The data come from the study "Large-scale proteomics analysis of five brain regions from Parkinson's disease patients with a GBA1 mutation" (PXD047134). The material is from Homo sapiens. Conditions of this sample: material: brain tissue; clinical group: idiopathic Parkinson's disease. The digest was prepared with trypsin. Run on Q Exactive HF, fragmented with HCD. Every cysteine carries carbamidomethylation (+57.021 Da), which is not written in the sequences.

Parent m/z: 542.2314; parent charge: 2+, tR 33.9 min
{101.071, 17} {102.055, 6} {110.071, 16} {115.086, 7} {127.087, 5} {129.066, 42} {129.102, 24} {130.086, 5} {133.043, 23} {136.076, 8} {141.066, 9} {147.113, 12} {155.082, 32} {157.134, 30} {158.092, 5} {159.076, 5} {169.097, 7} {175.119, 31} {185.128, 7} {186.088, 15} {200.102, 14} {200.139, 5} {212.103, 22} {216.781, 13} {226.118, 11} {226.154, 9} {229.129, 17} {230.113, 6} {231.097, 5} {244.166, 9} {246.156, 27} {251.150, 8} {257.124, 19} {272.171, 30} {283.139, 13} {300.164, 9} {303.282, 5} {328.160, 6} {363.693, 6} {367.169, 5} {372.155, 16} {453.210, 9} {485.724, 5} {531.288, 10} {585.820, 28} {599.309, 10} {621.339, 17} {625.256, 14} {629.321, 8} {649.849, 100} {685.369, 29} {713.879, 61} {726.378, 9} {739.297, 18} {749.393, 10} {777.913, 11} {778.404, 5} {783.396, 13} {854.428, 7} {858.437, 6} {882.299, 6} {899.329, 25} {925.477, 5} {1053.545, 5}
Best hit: ALCNGDYDR (99%)
Modifications: only the fixed ones; Chemical formula: C43H66N14O17S; Mass error: +2.9 ppm; Intensity explained: 18%; Cleavages seen: 5 of 8; Observed mass: 1082.448 Da; Order not shown by the fragments: A1-L2, G5-D6, Y7-D8
Peaks accounted for:
imm(C(cam)) 133.043
imm(Y) 136.076
a2 157.134
y1-17 158.092
y1 175.119
b2 185.128
y3 453.210
y5 625.256
y6 739.297
y7-17 882.299
y7 899.329